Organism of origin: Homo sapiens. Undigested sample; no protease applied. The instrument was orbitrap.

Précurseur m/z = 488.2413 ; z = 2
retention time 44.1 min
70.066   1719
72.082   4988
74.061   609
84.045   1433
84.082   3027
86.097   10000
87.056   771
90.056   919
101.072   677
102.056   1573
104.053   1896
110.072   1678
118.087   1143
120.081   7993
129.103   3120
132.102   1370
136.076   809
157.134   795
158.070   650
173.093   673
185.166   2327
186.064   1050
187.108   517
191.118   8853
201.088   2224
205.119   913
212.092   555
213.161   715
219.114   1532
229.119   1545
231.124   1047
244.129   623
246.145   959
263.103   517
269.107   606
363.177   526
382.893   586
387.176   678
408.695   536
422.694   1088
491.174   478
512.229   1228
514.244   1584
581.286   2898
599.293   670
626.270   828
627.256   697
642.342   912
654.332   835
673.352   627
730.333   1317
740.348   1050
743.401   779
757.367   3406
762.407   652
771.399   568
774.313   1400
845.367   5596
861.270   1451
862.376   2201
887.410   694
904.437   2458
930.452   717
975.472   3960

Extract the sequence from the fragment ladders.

The uncharged mass of the precursor at m/z 488.2413 (2+) is 974.468 Da.

The y ladder begins at 19.018 (water plus a proton) and is read from the C-terminus:
y1 132.102: +113.084 = L/I
y2 246.145: +114.043 = N
y4 514.244: +268.099 = perhaps H + M (order unknown)
y5 642.342: +128.098 = K
y6 757.367: +115.025 = D
y7 904.437: +147.070 = F
Last y -> MH+ (whole peptide): 71.04 = A

Start at 1.007 (a proton) and follow the b series from the N-terminus:
b2 219.114: +218.107 = perhaps A + F (order unknown)
b ion 599.293: +380.179 = unidentified residues
b ion 730.333: +131.040 = M
MH+ minus water minus the last b ion: 227.13 = perhaps A + R, or L/I + N, or Q + V (order unknown)

Across the two ladders, b 599.293 to the complement of y 514.244: 137.05 = H

Calculated mass 974.464 Da; matched peptide AFDKHMNL. Caveat: nothing in these steps tells L from I.

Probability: 0.99
Fragment ions: K-NH3 immonium = 84.082; L/I immonium = 86.097; N immonium = 87.056; M immonium = 104.053; H immonium = 110.072; F immonium = 120.081; y1 = 132.102; a2 = 191.118; b2 = 219.114; y2-NH3 = 229.119; DK internal = 244.129; y2 = 246.145; FD internal = 263.103; HM internal = 269.107; b7^2 = 422.694; DKHM internal = 512.229; y4 = 514.244; b5-H2O = 581.286; b5 = 599.293; y5 = 642.342; b6 = 730.333; y6-NH3 = 740.348; y6 = 757.367; y7-NH3 = 887.410; y7 = 904.437; prec = 975.472